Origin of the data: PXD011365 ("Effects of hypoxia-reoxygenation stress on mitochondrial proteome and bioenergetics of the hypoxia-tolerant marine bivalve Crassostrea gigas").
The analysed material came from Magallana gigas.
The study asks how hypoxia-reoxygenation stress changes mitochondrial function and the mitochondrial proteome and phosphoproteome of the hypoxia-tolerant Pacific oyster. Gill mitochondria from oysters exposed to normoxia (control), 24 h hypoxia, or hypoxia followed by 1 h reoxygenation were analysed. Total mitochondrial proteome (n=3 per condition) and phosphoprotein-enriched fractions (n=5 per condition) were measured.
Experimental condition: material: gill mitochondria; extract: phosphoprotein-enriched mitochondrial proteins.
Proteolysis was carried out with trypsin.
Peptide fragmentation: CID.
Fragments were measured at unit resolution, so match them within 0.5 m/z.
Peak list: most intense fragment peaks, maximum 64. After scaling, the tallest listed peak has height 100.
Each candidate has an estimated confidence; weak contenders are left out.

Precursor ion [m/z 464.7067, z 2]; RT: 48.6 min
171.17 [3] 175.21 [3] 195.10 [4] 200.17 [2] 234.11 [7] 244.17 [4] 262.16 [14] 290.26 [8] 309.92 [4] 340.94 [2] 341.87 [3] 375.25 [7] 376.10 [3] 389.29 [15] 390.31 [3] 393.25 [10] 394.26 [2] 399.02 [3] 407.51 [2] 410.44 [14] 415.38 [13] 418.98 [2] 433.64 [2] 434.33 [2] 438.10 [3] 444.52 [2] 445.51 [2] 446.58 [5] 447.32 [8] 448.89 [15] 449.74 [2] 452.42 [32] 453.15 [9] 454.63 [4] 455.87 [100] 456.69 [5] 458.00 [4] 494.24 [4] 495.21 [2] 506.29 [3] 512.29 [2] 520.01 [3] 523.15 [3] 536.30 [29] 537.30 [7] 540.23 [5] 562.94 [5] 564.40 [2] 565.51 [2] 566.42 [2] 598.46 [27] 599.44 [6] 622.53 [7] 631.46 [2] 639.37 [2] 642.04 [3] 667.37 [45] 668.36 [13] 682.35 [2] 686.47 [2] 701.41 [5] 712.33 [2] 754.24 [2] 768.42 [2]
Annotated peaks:
mz,ion
175.21,y1+
290.26,y2+
389.29,y3+
536.30,y4+
667.37,y5+
768.42,y6+
262.16,b2+
393.25,b3+
540.23,b4+
639.37,b5+
244.17,b2-H2O+
375.25,b3-H2O+
234.11,a2+
455.87,p-H2O++
390.31,y3+ isotope
394.26,b3+ isotope
537.30,y4+ isotope
668.36,y5+ isotope
Interpretation: C[+57.0215]TMFVDR
Estimated confidence: 0.90
Mods: carbamidomethylation on C1
Elemental formula: C38H61N11O12S2
Monoisotopic mass: 927.3943 Da
Mass error: +4.9 ppm